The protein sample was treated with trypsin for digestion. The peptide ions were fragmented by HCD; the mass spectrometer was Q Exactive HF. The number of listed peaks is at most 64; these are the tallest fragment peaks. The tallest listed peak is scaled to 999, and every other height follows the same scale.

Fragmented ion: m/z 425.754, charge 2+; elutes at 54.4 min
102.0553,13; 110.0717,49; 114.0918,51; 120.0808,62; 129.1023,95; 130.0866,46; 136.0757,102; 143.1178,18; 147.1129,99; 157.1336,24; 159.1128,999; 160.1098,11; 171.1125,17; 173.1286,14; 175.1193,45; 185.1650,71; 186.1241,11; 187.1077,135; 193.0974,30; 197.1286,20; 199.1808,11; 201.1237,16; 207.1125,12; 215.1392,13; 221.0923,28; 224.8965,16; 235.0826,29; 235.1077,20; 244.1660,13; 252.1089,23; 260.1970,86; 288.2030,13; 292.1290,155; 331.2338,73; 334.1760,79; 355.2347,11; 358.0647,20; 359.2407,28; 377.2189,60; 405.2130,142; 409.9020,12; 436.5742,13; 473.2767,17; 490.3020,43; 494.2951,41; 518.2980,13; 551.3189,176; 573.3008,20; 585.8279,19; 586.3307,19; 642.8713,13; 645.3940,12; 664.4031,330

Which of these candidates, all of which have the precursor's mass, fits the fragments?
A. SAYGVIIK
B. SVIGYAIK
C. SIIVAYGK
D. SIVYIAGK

B
The b and y ion matches total 2 for A, 7 for B, 2 for C and 3 for D.

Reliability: 99%
Fragment annotation: 147.1129 y1, 260.1970 y2, 331.2338 y3, 494.2951 y4, 551.3189 y5, 664.4031 y6, 187.1077 b2, 129.1023 y1-H2O, 130.0866 y1-NH3, 573.3008 b6-H2O, 159.1128 a2, 143.1178 int(IG-CO), 171.1125 int(IG), 193.0974 int(GY-CO), 207.1125 int(YA-CO), 221.0923 int(GY), 235.1077 int(YA), 292.1290 int(GYA), 334.1760 int(IGY), 405.2130 int(IGYA), 136.0757 immonium Y